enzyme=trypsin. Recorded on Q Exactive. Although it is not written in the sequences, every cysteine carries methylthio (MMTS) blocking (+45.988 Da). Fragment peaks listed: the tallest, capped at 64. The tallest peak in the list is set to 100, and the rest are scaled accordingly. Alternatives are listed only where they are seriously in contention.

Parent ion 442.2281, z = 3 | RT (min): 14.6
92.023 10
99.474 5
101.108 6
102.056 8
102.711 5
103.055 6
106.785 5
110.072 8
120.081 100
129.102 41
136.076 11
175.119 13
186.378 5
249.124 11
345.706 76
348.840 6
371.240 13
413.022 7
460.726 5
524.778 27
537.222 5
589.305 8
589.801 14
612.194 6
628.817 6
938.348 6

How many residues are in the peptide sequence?
10 residues long.

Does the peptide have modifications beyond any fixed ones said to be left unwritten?
No.

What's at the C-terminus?
R (arginine).

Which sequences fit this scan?
#1 FEKDDYRPVR - secure

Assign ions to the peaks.
101.108 = imm(K); 102.056 = imm(E); 120.081 = imm(F); 136.076 = imm(Y); 175.119 = y1; 249.124 = a2; 345.706 = y5++; 371.240 = y3; 460.726 = y7++; 524.778 = y8++; 589.305 = y9++

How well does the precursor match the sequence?
Calculated m/z 442.2263 implies an error of +4.0 ppm.

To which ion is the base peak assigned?
For m/z 120.081, the assignment is imm(F): the immonium ion of phenylalanine.

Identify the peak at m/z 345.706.
The signal at m/z 345.706 corresponds to y5++, namely the last 5 residues (YRPVR), charge 2+.